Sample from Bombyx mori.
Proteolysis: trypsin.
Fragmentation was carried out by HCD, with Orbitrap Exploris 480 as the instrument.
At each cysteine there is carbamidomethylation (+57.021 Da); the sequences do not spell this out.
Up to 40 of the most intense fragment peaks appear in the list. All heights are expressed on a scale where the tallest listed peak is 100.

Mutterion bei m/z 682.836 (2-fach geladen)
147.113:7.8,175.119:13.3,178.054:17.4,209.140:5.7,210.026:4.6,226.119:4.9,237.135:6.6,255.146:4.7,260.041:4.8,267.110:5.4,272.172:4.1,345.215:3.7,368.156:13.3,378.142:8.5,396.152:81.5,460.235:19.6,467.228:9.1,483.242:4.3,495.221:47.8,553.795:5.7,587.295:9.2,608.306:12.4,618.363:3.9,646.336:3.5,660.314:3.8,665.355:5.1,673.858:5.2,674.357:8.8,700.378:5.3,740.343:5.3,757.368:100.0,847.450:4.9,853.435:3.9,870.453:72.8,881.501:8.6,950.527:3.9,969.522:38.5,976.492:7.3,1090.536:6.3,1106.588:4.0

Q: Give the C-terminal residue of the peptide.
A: R, arginine.

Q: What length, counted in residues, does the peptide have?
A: 12 amino acid residues.

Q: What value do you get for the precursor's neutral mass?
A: 1363.657 Da; that is (m/z − 1.00728) times 2.

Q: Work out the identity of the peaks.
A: 175.119 = y(1) +R, 460.235 = y(4) +GPM, 660.314 = y(6) +AE, 757.368 = y(7) +P, 870.453 = y(8) +L, 969.522 = y(9) +V, 1106.588 = y(10) +H, 553.795 = y(10)^2+, 396.152 = b(3) +(+42.01)-SEH, 495.221 = b(4) +V, 608.306 = b(5) +L, 740.343 = y(7)-NH3, 378.142 = b(3)-H2O, 368.156 = a(3), 467.228 = a(4), 209.140 = internal HV-CO, 237.135 = internal HV, 267.110 = internal EH

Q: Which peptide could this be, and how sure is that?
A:
  (+42.01)-SEHVLPAEGPMR (95%)
Another precursor seems to contribute: RAPFDLFENKK/2 at m/z 682.87, with 147.113 = y(1), 587.295 = b(5), 700.378 = b(6), 847.450 = b(7), 976.492 = b(8), 1090.536 = b(9)